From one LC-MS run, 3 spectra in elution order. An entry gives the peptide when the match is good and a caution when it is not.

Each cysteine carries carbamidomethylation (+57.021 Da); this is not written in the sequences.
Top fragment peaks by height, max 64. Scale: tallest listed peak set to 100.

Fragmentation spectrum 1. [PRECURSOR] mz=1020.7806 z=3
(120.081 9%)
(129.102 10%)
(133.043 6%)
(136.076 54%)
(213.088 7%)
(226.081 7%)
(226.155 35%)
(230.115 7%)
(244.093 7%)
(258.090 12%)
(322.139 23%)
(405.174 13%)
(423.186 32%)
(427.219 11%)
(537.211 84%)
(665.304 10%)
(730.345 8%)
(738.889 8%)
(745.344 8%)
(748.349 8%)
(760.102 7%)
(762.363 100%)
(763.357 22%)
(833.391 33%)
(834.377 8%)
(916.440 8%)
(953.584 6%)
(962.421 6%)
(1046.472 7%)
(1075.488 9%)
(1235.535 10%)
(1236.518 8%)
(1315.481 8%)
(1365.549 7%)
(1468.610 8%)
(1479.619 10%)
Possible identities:
1. TGYTPDITGTSCVDLNECNQAPKPCNF isolated at M+1: fairly confident, 90%
Calculated mass: 3058.3107 Da; Share of listed intensity explained: 83%; Stretches of unproven order: G2-Y3, P5-I7, T8-D14, L15-E17, N19-Q20, P24-F27
Peak identities:
immonium F: 120.081
immonium C(cam): 133.043
immonium Y: 136.076
int(PD): 213.088
int(NE-H2O): 226.081
int(PK): 226.155
int(NE): 244.093
int(PC): 258.090
b3: 322.139
b4-H2O: 405.174
b4: 423.186
int(TPDI): 427.219
y4: 537.211
y5: 665.304
b7-H2O: 730.345
y6-NH3: 745.344
b7: 748.349
y6: 762.363
y7: 833.391
y9: 1075.488
y10: 1235.535
b12-H2O: 1236.518
b14: 1468.610
y26^2: 1479.619

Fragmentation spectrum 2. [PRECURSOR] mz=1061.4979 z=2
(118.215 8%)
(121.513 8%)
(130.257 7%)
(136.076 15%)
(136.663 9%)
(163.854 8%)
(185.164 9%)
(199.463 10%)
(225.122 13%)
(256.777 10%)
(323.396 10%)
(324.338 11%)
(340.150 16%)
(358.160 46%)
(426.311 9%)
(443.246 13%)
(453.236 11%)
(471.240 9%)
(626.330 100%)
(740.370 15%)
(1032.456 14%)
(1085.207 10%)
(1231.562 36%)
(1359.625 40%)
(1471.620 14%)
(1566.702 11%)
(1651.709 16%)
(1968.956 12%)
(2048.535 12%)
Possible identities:
1. EIDLYQ[+0.9840]GAAQYENPPHIY: tentative, 55%
2. EIDLYQGAAQYENPPHIY isolated at M+1: doubtful, 35%
Peak identities for the first candidate:
immonium Y: 136.076
b2-H2O: 225.122
b3-H2O: 340.150
b3: 358.160
a4: 443.246
b4-H2O: 453.236
b4: 471.240
y5: 626.330
y6: 740.370
y8: 1032.456
y10: 1231.562
y12: 1359.625
y13-NH3: 1471.620
y14: 1651.709

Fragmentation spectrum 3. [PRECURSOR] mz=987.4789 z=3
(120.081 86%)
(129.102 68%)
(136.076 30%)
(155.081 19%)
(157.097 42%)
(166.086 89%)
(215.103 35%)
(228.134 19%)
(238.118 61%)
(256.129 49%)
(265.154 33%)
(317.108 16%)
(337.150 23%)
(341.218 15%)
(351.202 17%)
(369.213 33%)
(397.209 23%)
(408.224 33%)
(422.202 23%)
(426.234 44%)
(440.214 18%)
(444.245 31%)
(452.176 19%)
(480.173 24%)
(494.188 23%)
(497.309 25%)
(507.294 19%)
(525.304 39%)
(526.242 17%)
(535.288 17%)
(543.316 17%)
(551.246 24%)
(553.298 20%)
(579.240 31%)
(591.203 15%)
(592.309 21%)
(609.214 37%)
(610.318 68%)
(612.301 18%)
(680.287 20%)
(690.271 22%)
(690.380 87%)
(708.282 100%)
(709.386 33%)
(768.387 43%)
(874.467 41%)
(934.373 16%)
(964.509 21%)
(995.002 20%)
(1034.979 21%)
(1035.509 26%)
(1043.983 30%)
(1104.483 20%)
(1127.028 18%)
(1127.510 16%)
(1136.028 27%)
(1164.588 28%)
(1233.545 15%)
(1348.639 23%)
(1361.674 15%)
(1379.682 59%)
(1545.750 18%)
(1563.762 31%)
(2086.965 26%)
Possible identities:
1. VDSGGYEPEGLENKPVAESQPSPGTLGVF: fairly confident, 90%
Calculated mass: 2959.4087 Da; Share of listed intensity explained: 55%; Stretches of unproven order: V1-D2, S3-Y6, P8-E9, G10-L11, E12-Q20, P21-S22, P23-G27
Peak identities:
immonium F: 120.081
immonium Y: 136.076
y1: 166.086
b2: 215.103
int(PGT-H2O): 238.118
int(PGT): 256.129
y2: 265.154
int(DSGG): 317.108
int(PGTL): 369.213
int(PEGL): 397.209
int(PGTLG): 426.234
int(PSPGT): 440.214
int(PGTLGV): 525.304
a6: 551.246
int(PSPGTL): 553.298
b6: 579.240
int(PVAESQ): 612.301
a7: 680.287
b7-H2O: 690.271
y7: 690.380
b7: 708.282
y9: 874.467
b9: 934.373
b20-H2O^2: 1034.979
b20^2: 1043.983
b11: 1104.483
b22-H2O^2: 1127.028
b22-NH3^2: 1127.510
b22^2: 1136.028
b27^2: 1348.639
b20: 2086.965

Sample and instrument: The sample was obtained from Homo sapiens. Sample conditions: fraction: 03. The method of fragmentation was HCD.